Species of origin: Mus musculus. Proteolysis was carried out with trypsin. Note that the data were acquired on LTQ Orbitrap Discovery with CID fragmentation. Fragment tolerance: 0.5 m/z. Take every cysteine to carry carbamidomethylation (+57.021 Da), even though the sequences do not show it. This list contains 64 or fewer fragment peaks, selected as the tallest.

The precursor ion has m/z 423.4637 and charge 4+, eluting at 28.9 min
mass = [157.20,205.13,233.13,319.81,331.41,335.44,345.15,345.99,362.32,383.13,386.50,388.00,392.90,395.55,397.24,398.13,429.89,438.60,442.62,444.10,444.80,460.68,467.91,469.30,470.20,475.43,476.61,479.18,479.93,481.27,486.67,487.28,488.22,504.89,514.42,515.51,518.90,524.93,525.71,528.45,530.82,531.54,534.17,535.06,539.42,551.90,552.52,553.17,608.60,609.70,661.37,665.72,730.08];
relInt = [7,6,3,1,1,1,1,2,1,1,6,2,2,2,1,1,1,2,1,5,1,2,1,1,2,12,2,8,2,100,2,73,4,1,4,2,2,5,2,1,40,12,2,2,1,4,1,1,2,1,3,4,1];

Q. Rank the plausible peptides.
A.
1. TMENLKQGQFTHTR, almost certain, 99%

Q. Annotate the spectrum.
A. 514.42 y4 | 661.37 y5 | 551.90 y9^2 | 608.60 y10^2 | 665.72 y11^2 | 444.10 y11^3 | 487.28 y12^3 | 530.82 y13^3 | 233.13 b2 | 157.20 y1-18 | 205.13 a2 | 479.18 y8-18^2 or y8-17^2

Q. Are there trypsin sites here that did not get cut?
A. 1 altogether: after K6.

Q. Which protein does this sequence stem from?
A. Ryanodine receptor 2 (Ryr2, E9Q401), residues 3070 to 3083.

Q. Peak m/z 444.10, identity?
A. What appears at m/z 444.10 is y11^3, namely the last 11 residues (NLKQGQFTHTR), charge 3+.

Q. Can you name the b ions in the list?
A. b2.